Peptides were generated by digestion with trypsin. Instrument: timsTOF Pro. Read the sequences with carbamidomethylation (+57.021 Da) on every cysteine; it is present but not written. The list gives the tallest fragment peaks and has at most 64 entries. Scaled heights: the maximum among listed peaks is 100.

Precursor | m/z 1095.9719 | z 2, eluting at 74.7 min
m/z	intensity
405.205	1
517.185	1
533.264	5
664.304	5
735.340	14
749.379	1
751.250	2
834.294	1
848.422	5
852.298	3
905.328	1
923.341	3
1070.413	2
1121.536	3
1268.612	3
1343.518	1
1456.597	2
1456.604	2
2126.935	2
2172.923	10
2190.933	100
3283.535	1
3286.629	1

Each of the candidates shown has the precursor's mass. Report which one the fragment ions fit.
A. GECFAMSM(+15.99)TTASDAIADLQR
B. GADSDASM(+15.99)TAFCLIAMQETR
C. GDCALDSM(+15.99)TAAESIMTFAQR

The peptide is GADSDASM(+15.99)TAFCLIAMQETR (B). The b and y ions that match come to 0 for A, 14 for B and 0 for C.

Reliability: 99%
Labelled peaks: y3 at 405.205 | b6 at 517.185 | y4 at 533.264 | y5 at 664.304 | y6 at 735.340 | b8 at 751.250 | b9-H2O at 834.294 | y7 at 848.422 | b9 at 852.298 | b10-H2O at 905.328 | b10 at 923.341 | b11 at 1070.413 | y9 at 1121.536 | y10 at 1268.612 | b13 at 1343.518 | b14 at 1456.604 | precursor at 2190.933